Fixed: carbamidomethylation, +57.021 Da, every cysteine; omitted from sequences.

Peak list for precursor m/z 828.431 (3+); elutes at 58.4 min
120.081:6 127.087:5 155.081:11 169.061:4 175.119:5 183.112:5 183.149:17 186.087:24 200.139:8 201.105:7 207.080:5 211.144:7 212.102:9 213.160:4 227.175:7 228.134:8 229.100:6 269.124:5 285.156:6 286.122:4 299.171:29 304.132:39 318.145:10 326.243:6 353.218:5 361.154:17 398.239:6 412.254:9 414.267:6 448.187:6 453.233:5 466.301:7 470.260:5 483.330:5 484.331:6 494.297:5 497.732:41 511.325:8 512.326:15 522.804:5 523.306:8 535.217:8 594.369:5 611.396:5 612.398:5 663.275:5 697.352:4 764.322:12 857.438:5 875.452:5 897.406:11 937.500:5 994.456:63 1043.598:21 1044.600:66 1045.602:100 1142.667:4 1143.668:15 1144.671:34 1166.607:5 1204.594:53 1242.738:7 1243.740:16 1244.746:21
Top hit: QVIEIVDTGPNIPIPGSANTEYR - high
Modified residues: none
Molecular formula: C109H175N29O37
Bond coverage: 7 of 22
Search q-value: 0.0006
Precursor neutral mass: 2482.271 Da
Residues the ladder does not order: Q1-V2, I3-E4, I5-N11, P13-I14, G16-Y22
Assigned peaks:
175.119 → y1+
897.406 → y8+
994.456 → y9+
497.732 → y9++
1204.594 → y11+
228.134 → b2+
470.260 → b4+
1166.607 → b11+
453.233 → b4-NH3+
937.500 → b9-H2O+
200.139 → a2+
269.124 → int. GPN

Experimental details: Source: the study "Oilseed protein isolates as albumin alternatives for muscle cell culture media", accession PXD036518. Sample details: organism: Brassica napus; material: rapeseed protein isolate; extract: alkaline extraction, acid precipitation, soluble at pH 7.2, ultrafiltration 3 kDa. enzyme=trypsin. Spectra from Orbitrap Exploris 480, fragmentation method HCD.